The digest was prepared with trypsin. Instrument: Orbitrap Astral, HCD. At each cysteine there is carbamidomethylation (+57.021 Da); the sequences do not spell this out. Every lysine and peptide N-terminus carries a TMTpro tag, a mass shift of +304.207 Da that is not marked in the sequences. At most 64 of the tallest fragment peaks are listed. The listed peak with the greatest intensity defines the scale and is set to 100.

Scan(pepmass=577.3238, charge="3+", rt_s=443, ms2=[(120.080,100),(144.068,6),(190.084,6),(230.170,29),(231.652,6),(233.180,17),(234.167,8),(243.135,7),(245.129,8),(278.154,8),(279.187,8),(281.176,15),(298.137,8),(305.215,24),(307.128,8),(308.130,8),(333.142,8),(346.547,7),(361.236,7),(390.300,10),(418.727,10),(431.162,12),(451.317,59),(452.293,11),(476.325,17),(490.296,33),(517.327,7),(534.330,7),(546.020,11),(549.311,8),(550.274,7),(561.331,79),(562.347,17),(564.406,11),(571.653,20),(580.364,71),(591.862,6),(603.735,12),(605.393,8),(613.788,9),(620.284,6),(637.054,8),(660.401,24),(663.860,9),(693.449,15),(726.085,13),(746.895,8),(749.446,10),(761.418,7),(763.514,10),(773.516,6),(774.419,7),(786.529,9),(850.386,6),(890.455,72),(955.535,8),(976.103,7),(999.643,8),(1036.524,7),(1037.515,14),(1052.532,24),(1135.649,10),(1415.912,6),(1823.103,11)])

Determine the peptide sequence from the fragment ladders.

Precursor m/z 577.3238 at 3+ works out to 1728.950 Da neutral mass.

y series from the C-terminal end, starting value H2O + H+ (19.018):
y1 451.317: +432.299 = K(+304.21)
y2 580.364: +129.047 = E
y3 693.449: +113.085 = L/I
y5 955.535: +262.086 = possibly D + F, or M + M (order not shown)
What is left from the last y ion to MH+: 774.42 = an unassigned stretch

The b ions, taken from the N-terminus, build up from a proton (1.007):
b2 490.296: +489.289 = possibly A + N, or G + Q, after taking off the terminal +304.21 (order not shown)
b3 561.331: +71.035 = A
b4 660.401: +99.070 = V
b6 890.455: +230.054 = possibly D + D
b7 1037.515: +147.060 = F
What remains between the final b ion and the whole peptide (MH+, less water)? 674.43 = an unassigned stretch

Joining the ladders at b 660.401 and y 955.535: 115.03 = D
Joining the ladders at b 890.455 and y 955.535: 115.03 = D

Putting the steps together: <489.289>AVDDFLEK. This is not a full sequence. L = Leu or Ile.

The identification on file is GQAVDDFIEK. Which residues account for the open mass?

(+304.21)-GQ weighs 489.287, for the gap of 489.289.
Calculated mass 1728.954 Da; observed 1728.950 Da.

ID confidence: high
Ions assigned:
m/z 120.080: imm. F
m/z 561.331: b3
m/z 890.455: b6
m/z 580.364: y2
m/z 451.317: y1
m/z 490.296: b2
m/z 660.401: b4
m/z 305.215: cleaved tag
m/z 571.653: precursor-NH3 3+
m/z 562.347: y2-H2O
m/z 693.449: y3
m/z 1037.515: b7
m/z 955.535: y5
m/z 243.135: int IE